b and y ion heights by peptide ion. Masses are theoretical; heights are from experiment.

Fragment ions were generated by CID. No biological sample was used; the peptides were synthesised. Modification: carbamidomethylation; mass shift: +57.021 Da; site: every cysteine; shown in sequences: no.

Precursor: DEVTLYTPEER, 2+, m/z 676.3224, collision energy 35
- (245.077 7.8) b2
- (304.162 1.7) y2
- (316.156 1.2) y5++
- (344.145 10.7) b3
- (397.688 0.3) y6++
- (433.204 0.4) y3
- (445.193 10.7) b4
- (454.230 0.3) y7++
- (504.753 1.1) y8++
- (530.257 43.0) y4
- (554.288 5.9) y9++
- (558.277 23.0) b5
- (618.809 1.6) y10++
- (631.305 70.5) y5
- (721.340 34.2) b6
- (794.368 100.0) y6
- (822.388 23.1) b7
- (907.452 20.1) y7
- (919.441 0.1) b8
- (1008.500 30.1) y8
- (1048.483 0.5) b9
- (1107.568 3.2) y9
- (1177.526 0.8) b10
- (1236.611 0.1) y10

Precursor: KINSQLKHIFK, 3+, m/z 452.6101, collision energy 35
- (147.113 9.2) y1
- (222.134 0.1) b4++
- (242.186 2.9) b2
- (272.666 15.9) y4++
- (286.164 0.6) b5++
- (294.181 13.0) y2
- (336.713 2.4) y5++
- (356.229 0.9) b3
- (393.255 3.0) y6++
- (407.265 7.0) y3
- (443.261 15.0) b4
- (457.285 0.6) y7++
- (475.283 3.6) b8++
- (500.801 7.7) y8++
- (531.825 20.8) b9++
- (544.324 22.3) y4
- (557.822 47.5) y9++
- (571.320 4.6) b5
- (605.359 99.6) b10++
- (614.364 100.0) y10++
- (672.419 7.3) y5
- (684.404 8.9) b6
- (785.503 2.1) y6
- (812.499 4.0) b7
- (913.562 0.2) y7
- (949.558 0.3) b8
- (1000.594 0.4) y8

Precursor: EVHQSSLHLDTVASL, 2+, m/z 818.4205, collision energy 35
- (229.118 0.1) b2
- (290.171 2.7) y3
- (366.177 3.1) b3
- (389.239 1.4) y4
- (391.196 0.1) b7++
- (428.232 0.1) y8++
- (459.725 1.4) b8++
- (490.287 2.7) y5
- (494.236 2.5) b4
- (516.267 1.9) b9++
- (528.290 0.3) y10++
- (573.781 6.7) b10++
- (581.268 2.1) b5
- (605.314 1.6) y6
- (624.304 24.4) b11++
- (668.300 1.5) b6
- (673.839 58.5) b12++
- (704.365 12.1) y13++
- (709.357 100.0) b13++
- (718.398 2.8) y7
- (752.873 46.6) b14++
- (781.384 3.9) b7
- (855.457 5.6) y8
- (918.443 6.8) b8
- (968.541 1.7) y9
- (1031.527 8.1) b9
- (1055.573 2.6) y10
- (1142.605 7.0) y11
- (1146.554 8.7) b10
- (1247.601 4.6) b11
- (1270.664 3.0) y12
- (1346.670 8.4) b12
- (1407.723 0.4) y13
- (1417.707 1.8) b13
- (1504.739 0.1) b14

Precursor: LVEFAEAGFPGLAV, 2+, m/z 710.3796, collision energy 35
- (213.160 0.7) b2
- (302.207 0.5) y3
- (342.202 2.0) b3
- (359.229 0.6) y4
- (456.282 83.3) y5
- (489.271 3.1) b4
- (560.308 13.3) b5
- (603.350 13.0) y6
- (660.372 26.7) y7
- (689.350 73.8) b6
- (731.409 61.3) y8
- (760.388 28.3) b7
- (817.409 12.5) b8
- (860.451 14.3) y9
- (931.488 5.4) y10
- (964.477 100.0) b9
- (1061.530 1.4) b10
- (1078.557 3.7) y11
- (1118.552 4.4) b11
- (1207.599 0.5) y12
- (1231.636 25.1) b12
- (1302.673 4.6) b13

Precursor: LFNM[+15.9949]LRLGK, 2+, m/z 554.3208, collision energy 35
- (204.134 9.9) y2
- (237.163 0.2) y4++
- (261.160 20.3) b2
- (317.218 20.3) y3
- (367.223 3.2) y6++
- (375.203 16.5) b3
- (424.245 100.0) y7++
- (452.757 2.3) b7++
- (473.319 31.0) y4
- (481.268 7.3) b8++
- (497.779 84.8) y8++
- (586.404 35.4) y5
- (635.322 4.4) b5
- (733.439 19.5) y6
- (791.423 29.2) b6
- (847.482 88.6) y7
- (904.507 21.9) b7
- (961.529 22.9) b8
- (994.550 3.4) y8

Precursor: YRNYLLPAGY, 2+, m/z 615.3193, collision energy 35
- (182.081 1.3) y1
- (239.103 2.9) y2
- (310.140 1.6) y3
- (320.172 1.9) b2
- (407.193 73.6) y4
- (412.227 0.3) b6++
- (434.215 0.9) b3
- (460.753 2.3) b7++
- (496.272 2.4) b8++
- (520.277 16.9) y5
- (524.782 24.2) b9++
- (533.788 0.6) y9++
- (597.278 3.5) b4
- (633.361 0.8) y6
- (710.362 16.7) b5
- (796.424 0.3) y7
- (823.446 100.0) b6
- (910.467 0.7) y8
- (920.499 0.5) b7
- (991.536 5.2) b8
- (1048.557 4.3) b9
- (1066.568 0.2) y9

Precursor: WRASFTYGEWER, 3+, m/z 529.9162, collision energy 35
- (172.097 0.1) b2++
- (175.119 7.1) y1
- (245.624 3.3) y3++
- (251.132 0.2) b4++
- (304.162 12.8) y2
- (310.145 5.2) y4++
- (324.666 1.0) b5++
- (338.656 15.0) y5++
- (343.188 2.4) b2
- (375.190 18.0) b6++
- (414.225 1.0) b3
- (456.722 46.2) b7++
- (470.712 11.1) y7++
- (485.233 14.8) b8++
- (490.241 61.9) y3
- (501.257 8.3) b4
- (544.246 1.0) y8++
- (549.754 18.3) b9++
- (587.762 0.5) y9++
- (619.283 26.9) y4
- (623.280 1.7) y10++
- (642.793 10.0) b10++
- (648.325 9.0) b5
- (676.305 100.0) y5
- (701.331 1.0) y11++
- (707.315 11.5) b11++
- (749.373 32.6) b6
- (839.368 21.3) y6
- (912.436 16.8) b7
- (940.416 1.4) y7
- (969.458 3.2) b8
- (1087.484 0.1) y8
- (1098.500 1.5) b9
- (1284.580 0.1) b10

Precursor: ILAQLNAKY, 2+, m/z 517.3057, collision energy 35
- (182.081 24.5) y1
- (227.175 37.5) b2
- (248.132 0.6) y4++
- (298.213 7.6) b3
- (304.674 0.5) y5++
- (310.176 11.2) y2
- (381.213 7.5) y3
- (404.222 8.7) y7++
- (426.271 31.8) b4
- (426.769 55.3) b8++
- (460.764 6.1) y8++
- (495.256 22.8) y4
- (539.355 10.6) b5
- (608.340 17.4) y5
- (653.398 4.9) b6
- (724.435 13.8) b7
- (736.399 13.0) y6
- (807.436 100.0) y7
- (852.530 40.3) b8
- (920.520 8.4) y8

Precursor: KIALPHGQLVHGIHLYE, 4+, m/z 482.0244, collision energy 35
- (148.060 10.5) y1
- (157.115 3.6) b3++
- (242.186 1.2) b2
- (262.184 0.2) b5++
- (282.505 0.2) b8+++
- (290.149 0.4) y7+++
- (311.124 36.3) y2
- (313.223 0.9) b3
- (320.199 0.1) b9+++
- (323.171 1.2) y8+++
- (330.713 5.2) b6++
- (337.679 0.2) y5++
- (353.222 0.4) b10+++
- (359.224 2.1) b7++
- (366.190 1.0) y6++
- (398.908 14.6) b11+++
- (403.552 0.5) y10+++
- (417.916 4.7) b12+++
- (422.559 0.8) y11+++
- (423.253 2.6) b8++
- (424.208 9.6) y3
- (426.307 3.9) b4
- (434.719 15.1) y7++
- (455.610 6.1) b13+++
- (468.246 3.1) y12+++
- (484.253 0.1) y8++
- (523.360 2.6) b5
- (538.991 100.0) b15+++
- (561.267 1.2) y4
- (597.859 1.3) b11++
- (604.825 0.7) y10++
- (626.370 2.1) b12++
- (633.336 23.0) y11++
- (660.419 2.0) b6
- (674.351 6.5) y5
- (682.912 22.3) b13++
- (701.865 4.9) y12++
- (717.441 0.8) b7
- (731.372 8.2) y6
- (750.391 12.2) y13++
- (751.441 30.7) b14++
- (806.933 2.6) y14++
- (807.983 9.8) b15++
- (842.452 2.3) y15++
- (845.499 0.3) b8
- (868.431 3.3) y7
- (889.515 0.1) b16++
- (958.583 0.1) b9
- (967.500 0.2) y8
- (1057.652 0.2) b10
- (1080.584 0.1) y9
- (1364.816 0.1) b13

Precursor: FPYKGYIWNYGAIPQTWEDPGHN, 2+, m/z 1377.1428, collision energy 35
- (408.192 0.5) b3
- (424.194 12.4) y4
- (536.287 1.5) b4
- (539.221 1.8) y5
- (593.308 0.2) b5
- (668.263 0.9) y6
- (711.326 0.3) y13++
- (756.372 1.9) b6
- (787.396 0.6) b13++
- (854.343 2.3) y7
- (869.456 10.8) b7
- (955.390 3.0) y8
- (999.461 0.5) y17++
- (1043.515 0.4) b17++
- (1055.535 7.9) b8
- (1080.992 0.6) y18++
- (1083.449 0.7) y9
- (1108.036 0.7) b18++
- (1109.503 0.6) y19++
- (1165.549 2.2) b19++
- (1169.578 6.6) b9
- (1173.551 4.5) y20++
- (1180.502 93.9) y10
- (1214.076 0.8) b20++
- (1242.587 1.5) b21++
- (1255.082 4.0) y21++
- (1293.586 9.2) y11
- (1303.609 3.0) y22++
- (1311.116 20.4) b22++
- (1332.641 15.8) b10
- (1364.623 0.9) y12
- (1389.663 2.0) b11
- (1421.644 8.4) y13
- (1460.700 11.3) b12
- (1573.784 100.0) b13
- (1584.708 5.7) y14
- (1670.837 1.1) b14
- (1698.751 6.5) y15
- (1798.895 3.2) b15
- (1884.830 8.4) y16
- (1899.943 2.4) b16
- (1997.914 1.8) y17

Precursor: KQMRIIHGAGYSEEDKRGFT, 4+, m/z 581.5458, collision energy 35
- (182.106 0.1) b4+++
- (203.455 4.0) y5+++
- (219.800 0.2) b5+++
- (257.161 1.0) b2
- (267.134 0.7) y2
- (272.655 0.6) b4++
- (303.181 0.9) b7+++
- (304.679 17.0) y5++
- (322.188 0.6) b8+++
- (324.155 0.5) y3
- (329.197 1.2) b5++
- (345.868 1.6) b9+++
- (362.193 10.5) y6++
- (385.739 3.9) b6++
- (388.201 1.0) b3
- (411.191 1.4) y10+++
- (419.229 2.2) b11+++
- (426.714 6.3) y7++
- (430.198 1.2) y11+++
- (448.240 5.8) b12+++
- (454.268 25.2) b7++
- (480.257 6.5) y4
- (482.779 6.8) b8++
- (491.235 4.7) y8++
- (491.254 4.7) b13+++
- (518.298 23.4) b9++
- (518.571 23.4) y14+++
- (534.268 5.2) b14+++
- (534.751 5.2) y9++
- (544.302 3.1) b4
- (546.808 8.8) b10++
- (572.611 44.6) b15+++
- (608.352 11.3) y5
- (615.309 2.7) b16+++
- (616.283 2.9) y10++
- (628.340 9.3) b11++
- (644.794 7.3) y11++
- (657.386 8.7) b5
- (667.343 3.7) b17+++
- (671.856 5.9) b12++
- (680.312 10.3) y12++
- (686.350 4.0) b18+++
- (689.674 26.5) y18+++
- (708.823 56.7) y13++
- (723.378 9.6) y6
- (732.360 100.0) y19+++
- (735.372 15.5) b19+++
- (736.377 25.3) b13++
- (770.471 9.1) b6
- (777.353 18.9) y14++
- (800.899 8.5) b14++
- (833.895 1.6) y15++
- (852.421 4.2) y7
- (858.412 22.3) b15++
- (890.437 3.7) y16++
- (907.529 5.8) b7
- (922.460 0.7) b16++
- (964.551 0.7) b8
- (968.487 0.4) y17++
- (981.464 2.1) y8
- (1000.510 0.7) b17++
- (1029.021 0.2) b18++
- (1035.588 18.3) b9
- (1068.496 2.7) y9
- (1092.609 0.1) b10
- (1098.037 0.1) y19++
- (1102.555 0.1) b19++
- (1231.559 0.7) y10
- (1288.580 0.4) y11
- (1359.618 0.2) y12
- (1416.639 0.3) y13
- (1553.698 0.1) y14

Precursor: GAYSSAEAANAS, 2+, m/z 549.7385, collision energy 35
- (177.087 6.8) y2
- (291.130 28.6) y3
- (292.129 10.8) b3
- (362.167 23.1) y4
- (379.161 12.6) b4
- (433.204 82.6) y5
- (466.193 9.6) b5
- (537.230 28.2) b6
- (562.247 30.9) y6
- (633.284 14.1) y7
- (666.273 97.0) b7
- (720.316 17.8) y8
- (737.310 43.8) b8
- (807.348 17.1) y9
- (808.347 100.0) b9
- (922.390 39.5) b10
- (970.411 1.0) y10
- (993.427 34.8) b11
- (1041.448 0.1) y11

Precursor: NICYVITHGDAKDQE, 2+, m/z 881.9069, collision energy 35
- (276.119 3.9) y2
- (388.165 29.0) b3
- (391.146 8.2) y3
- (501.247 4.0) b8++
- (519.241 27.7) y4
- (551.228 17.3) b4
- (557.262 2.7) y10++
- (587.271 1.4) b10++
- (590.278 79.8) y5
- (650.297 38.3) b5
- (686.838 9.0) b12++
- (688.328 5.0) y12++
- (705.305 9.9) y6
- (744.351 31.9) b13++
- (762.326 63.7) y7
- (763.381 34.3) b6
- (768.343 76.9) y13++
- (808.380 67.7) b14++
- (824.885 8.2) y14++
- (864.428 46.6) b7
- (899.385 53.3) y8
- (1000.433 91.8) y9
- (1001.487 55.7) b8
- (1058.509 14.0) b9
- (1113.517 81.8) y10
- (1173.536 100.0) b10
- (1212.585 44.8) y11
- (1244.573 59.1) b11
- (1372.668 53.2) b12
- (1375.649 26.5) y12
- (1487.695 32.7) b13
- (1535.679 22.5) y13
- (1615.753 0.2) b14